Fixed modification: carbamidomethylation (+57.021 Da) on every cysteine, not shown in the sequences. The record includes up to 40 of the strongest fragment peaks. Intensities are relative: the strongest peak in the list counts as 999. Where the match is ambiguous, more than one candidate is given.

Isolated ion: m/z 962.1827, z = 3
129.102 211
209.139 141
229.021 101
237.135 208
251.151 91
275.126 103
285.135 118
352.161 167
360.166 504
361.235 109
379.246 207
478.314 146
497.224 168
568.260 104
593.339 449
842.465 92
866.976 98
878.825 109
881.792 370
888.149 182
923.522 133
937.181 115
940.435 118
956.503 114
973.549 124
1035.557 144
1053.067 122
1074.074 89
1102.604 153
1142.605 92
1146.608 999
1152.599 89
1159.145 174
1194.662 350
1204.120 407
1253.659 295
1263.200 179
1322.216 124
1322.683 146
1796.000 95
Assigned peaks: 209.139 internal HV-CO, 237.135 internal HV, 251.151 internal LH, 275.126 internal HH, 285.135 internal HF, 352.161 internal HVD, 360.166 y3, 361.235 b3-H2O, 379.246 b3, 478.314 b4, 497.224 y4, 568.260 y5, 593.339 b5, 866.976 b15²⁺, 881.792 y23³⁺, 923.522 b16²⁺, 940.435 y8, 956.503 prec-NH3³⁺, 1053.067 b18²⁺, 1102.604 b19²⁺, 1146.608 y20²⁺, 1152.599 y10, 1159.145 b20²⁺, 1194.662 b21²⁺, 1204.120 y21²⁺, 1253.659 y22²⁺, 1263.200 b22²⁺
Ranking: {"KLHVDPENFRLLGNVLVCVLAHHFG": 0.90}
Modifications: only the fixed ones; Molecular formula: C132H206N38O33S; Error: -2.3 ppm; Bond coverage: 12 of 24; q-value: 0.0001; Neutral mass: 2883.526 Da; Residues the ladder does not order: K1-L2, P6-V15, H23-G25

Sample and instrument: The sample was taken from Homo sapiens. Experimental condition: material: frontal cortex; clinical group: Alzheimer's disease. The digest was prepared with Lys-N. The fragmentation method was HCD, and the measurements were made on Orbitrap Eclipse.